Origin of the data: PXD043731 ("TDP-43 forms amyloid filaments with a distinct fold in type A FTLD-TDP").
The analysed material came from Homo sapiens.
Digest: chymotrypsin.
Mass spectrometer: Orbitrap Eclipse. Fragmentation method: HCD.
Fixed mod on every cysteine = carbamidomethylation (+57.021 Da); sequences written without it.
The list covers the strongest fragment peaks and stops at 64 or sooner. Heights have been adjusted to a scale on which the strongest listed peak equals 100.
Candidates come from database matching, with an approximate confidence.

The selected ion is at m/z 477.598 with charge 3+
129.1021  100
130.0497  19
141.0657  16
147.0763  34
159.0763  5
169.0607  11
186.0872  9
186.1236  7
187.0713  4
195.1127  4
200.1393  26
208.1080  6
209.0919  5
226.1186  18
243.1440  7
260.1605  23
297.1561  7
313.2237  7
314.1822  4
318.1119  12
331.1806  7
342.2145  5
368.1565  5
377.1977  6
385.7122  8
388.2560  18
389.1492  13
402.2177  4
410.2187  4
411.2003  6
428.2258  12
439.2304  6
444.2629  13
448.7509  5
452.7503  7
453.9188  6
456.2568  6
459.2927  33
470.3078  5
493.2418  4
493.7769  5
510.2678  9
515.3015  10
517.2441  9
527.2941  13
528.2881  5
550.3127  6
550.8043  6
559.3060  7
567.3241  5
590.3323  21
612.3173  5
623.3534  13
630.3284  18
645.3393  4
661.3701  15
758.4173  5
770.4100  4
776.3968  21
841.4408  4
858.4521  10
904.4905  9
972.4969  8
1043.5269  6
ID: ANKNVKDAMAKIQ
Estimated confidence: secure, 99%
Other candidates: n/a
Modified residues: none
Molecular formula: C60H107N19O19S
Theoretical neutral mass: 1429.7711 Da
Explained intensity: 62%
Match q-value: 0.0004
Precursor neutral mass: 1429.772 Da
Peptide ends: one end was not made by the enzyme
Stretches of unproven order: none
Assigned peaks: 147.0763 is y1 | 260.1605 is y2 | 388.2560 is y3 | 459.2927 is y4 | 590.3323 is y5 | 661.3701 is y6 | 776.3968 is y7 | 904.4905 is y8 | 452.7503 is y8++ | 559.3060 is y10++ | 623.3534 is y11++ | 453.9188 is y12+++ | 186.0872 is b2 | 314.1822 is b3 | 428.2258 is b4 | 527.2941 is b5 | 770.4100 is b7 | 385.7122 is b7++ | 972.4969 is b9 | 1043.5269 is b10 | 130.0497 is y1-NH3 | 169.0607 is b2-NH3 | 297.1561 is b3-NH3 | 410.2187 is b4-H2O | 411.2003 is b4-NH3 | 510.2678 is b5-NH3 | 377.1977 is b7-NH3++ | 159.0763 is int DA-CO | 187.0713 is int DA | 200.1393 is int AK | 243.1440 is int NK | 313.2237 is int AKI | 318.1119 is int DAM | 331.1806 is int MAK | 342.2145 is int KNV | 389.1492 is int DAMA | 402.2177 is int AMAK | 444.2629 is int MAKI | 456.2568 is int NKNV | 470.3078 is int KNVK